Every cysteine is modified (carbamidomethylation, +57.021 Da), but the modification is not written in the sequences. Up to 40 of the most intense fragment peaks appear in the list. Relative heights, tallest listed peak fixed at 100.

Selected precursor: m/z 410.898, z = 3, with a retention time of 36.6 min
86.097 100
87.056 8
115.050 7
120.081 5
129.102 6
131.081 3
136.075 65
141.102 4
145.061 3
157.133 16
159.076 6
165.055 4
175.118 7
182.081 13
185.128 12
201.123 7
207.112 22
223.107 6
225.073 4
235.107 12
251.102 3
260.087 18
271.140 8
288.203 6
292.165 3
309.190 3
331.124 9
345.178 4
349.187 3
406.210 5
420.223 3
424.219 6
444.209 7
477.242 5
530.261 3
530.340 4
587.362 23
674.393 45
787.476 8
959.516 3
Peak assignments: 175.118 [y1]; 288.203 [y2]; 530.340 [y3]; 587.362 [y4]; 674.393 [y5]; 787.476 [y6]; 185.128 [b2]; 444.209 [b5]; 157.133 [a2]; 131.081 [int. AS-CO]; 145.061 [int. SG]; 159.076 [int. AS]; 201.123 [int. IS]; 260.087 [int. SGD]; 331.124 [int. ASGD]; 86.097 [immonium L/I]
Best candidate: IASGDISGK[GG]LR (secure)
Modifications: a diglycine remnant of ubiquitin on K9; Theoretical neutral mass: 1229.6728 Da; Matched intensity: 57%; Bond coverage: 7 of 10; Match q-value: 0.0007; Protein match: WD repeat-containing protein 1 (Wdr1, O88342); Protein positions: 73-83; Organism: Mus musculus; Observed mass: 1229.672 Da; Order not fixed by the main ion series: I1-A2, S3-D5

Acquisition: Material from Mus musculus was analysed. The sample: material: macrophages; treatment: lipopolysaccharide; extract: K-ε-GG ubiquitin remnant peptide enrichment. The enzyme used for digestion was trypsin. Spectra were recorded on Q Exactive using HCD fragmentation.